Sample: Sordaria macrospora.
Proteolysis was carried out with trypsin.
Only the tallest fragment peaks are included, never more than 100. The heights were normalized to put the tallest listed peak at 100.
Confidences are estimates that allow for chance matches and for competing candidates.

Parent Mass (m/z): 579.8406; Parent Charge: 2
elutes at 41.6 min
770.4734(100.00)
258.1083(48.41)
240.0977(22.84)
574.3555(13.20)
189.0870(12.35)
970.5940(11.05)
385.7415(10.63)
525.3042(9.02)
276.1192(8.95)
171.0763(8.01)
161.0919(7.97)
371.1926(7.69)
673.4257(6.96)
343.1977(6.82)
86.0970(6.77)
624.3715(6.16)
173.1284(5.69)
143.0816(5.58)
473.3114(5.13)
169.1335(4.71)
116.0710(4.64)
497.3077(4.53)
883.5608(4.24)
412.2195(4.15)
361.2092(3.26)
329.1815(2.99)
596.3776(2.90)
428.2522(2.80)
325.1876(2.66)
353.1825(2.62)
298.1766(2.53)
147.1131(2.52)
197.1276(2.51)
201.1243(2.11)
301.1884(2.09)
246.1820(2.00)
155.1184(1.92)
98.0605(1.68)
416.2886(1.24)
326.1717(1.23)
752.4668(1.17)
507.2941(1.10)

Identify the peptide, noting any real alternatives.
STSLPVTGGIVK, almost certain

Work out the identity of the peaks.
m/z 147.1131: y1
m/z 246.1820: y2
m/z 416.2886: y4
m/z 473.3114: y5
m/z 574.3555: y6
m/z 673.4257: y7
m/z 770.4734: y8
m/z 385.7415: y8(2+)
m/z 883.5608: y9
m/z 970.5940: y10
m/z 189.0870: b2
m/z 276.1192: b3
m/z 752.4668: y8-H2O
m/z 171.0763: b2-H2O
m/z 258.1083: b3-H2O
m/z 371.1926: b4-H2O
m/z 161.0919: a2
m/z 169.1335: internal-PV-CO
m/z 173.1284: internal-SL-CO
m/z 197.1276: internal-PV
m/z 201.1243: internal-SL
m/z 298.1766: internal-SLP
m/z 329.1815: internal-TGGI
m/z 412.2195: internal-PVTGG
m/z 525.3042: internal-PVTGGI
m/z 86.0970: immonium L/I

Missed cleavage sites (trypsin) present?
None were missed.